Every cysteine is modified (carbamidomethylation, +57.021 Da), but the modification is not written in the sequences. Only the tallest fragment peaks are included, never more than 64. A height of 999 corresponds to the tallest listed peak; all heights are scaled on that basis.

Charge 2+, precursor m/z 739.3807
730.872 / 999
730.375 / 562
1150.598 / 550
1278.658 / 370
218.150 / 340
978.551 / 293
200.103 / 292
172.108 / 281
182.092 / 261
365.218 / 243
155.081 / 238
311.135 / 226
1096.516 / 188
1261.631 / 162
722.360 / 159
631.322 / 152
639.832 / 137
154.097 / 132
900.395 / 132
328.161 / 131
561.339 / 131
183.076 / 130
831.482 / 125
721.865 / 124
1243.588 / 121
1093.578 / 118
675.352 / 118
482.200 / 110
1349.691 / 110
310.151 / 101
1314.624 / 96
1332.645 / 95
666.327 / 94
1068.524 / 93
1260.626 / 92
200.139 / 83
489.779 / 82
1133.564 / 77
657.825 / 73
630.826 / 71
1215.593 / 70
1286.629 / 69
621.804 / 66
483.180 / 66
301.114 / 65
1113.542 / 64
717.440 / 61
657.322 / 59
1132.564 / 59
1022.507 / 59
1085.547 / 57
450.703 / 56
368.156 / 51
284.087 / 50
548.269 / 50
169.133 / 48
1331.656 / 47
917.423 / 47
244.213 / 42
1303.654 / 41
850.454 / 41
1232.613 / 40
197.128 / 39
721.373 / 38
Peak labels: 218.150 is y2 +AK; 365.218 is y3 +F; 561.339 is y5 +PV; 717.440 is y6 +R; 831.482 is y7 +N; 978.551 is y8 +F; 489.779 is y8²⁺; 1093.578 is y9 +D; 1150.598 is y10 +G; 1278.658 is y11 +Q; 639.832 is y11²⁺; 1349.691 is y12 +A; 675.352 is y12²⁺; 200.103 is b2 +QA; 328.161 is b3 +Q; 917.423 is b8; 1113.542 is b10 +PV; 1331.656 is b12 +FA; 666.327 is b12²⁺; 200.139 is y2-H2O; 1133.564 is y10-NH3; 1261.631 is y11-NH3; 630.826 is y11-H2O²⁺; 631.322 is y11-NH3²⁺; 182.092 is b2-H2O; 183.076 is b2-NH3; 310.151 is b3-H2O; 311.135 is b3-NH3; 368.156 is b4-NH3; 482.200 is b5-H2O; 483.180 is b5-NH3; 900.395 is b8-NH3; 450.703 is b8-NH3²⁺; 1096.516 is b10-NH3; 548.269 is b10-H2O²⁺; 1243.588 is b11-NH3; 621.804 is b11-H2O²⁺; 1314.624 is b12-NH3; 657.322 is b12-H2O²⁺; 172.108 is a2; 1085.547 is a10; 1303.654 is a12; 730.375 is precursor-H2O²⁺; 730.872 is precursor-NH3²⁺; 169.133 is int. PV-CO; 197.128 is int. PV; 301.114 is int. QGD; 657.825 is b12-H2O²⁺+i
Call: QAQGDFNRPVFAK (99%)
Formula: C66H100N20O19; Error: -0.3 ppm; Matched intensity: 85%; Protein: Grainin, putative (EHI_120360, B1N4A1); Location: 191-203; Order not shown by the fragments: P9-V10

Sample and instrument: The sample under study is from Entamoeba histolytica HM-1:IMSS. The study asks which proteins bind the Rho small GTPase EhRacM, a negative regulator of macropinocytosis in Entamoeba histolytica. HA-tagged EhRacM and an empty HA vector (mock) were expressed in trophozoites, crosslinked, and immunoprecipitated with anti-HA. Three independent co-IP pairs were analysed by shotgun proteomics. Conditions of this sample: strain: HM-1:IMSS; material: trophozoites; genotype: empty vector (pEhEx-HA mock); treatment: DSP crosslinking; medium: BIS medium; extract: anti-HA co-immunoprecipitation eluate. Proteolysis was carried out with trypsin. The spectra were recorded on Orbitrap Fusion Lumos.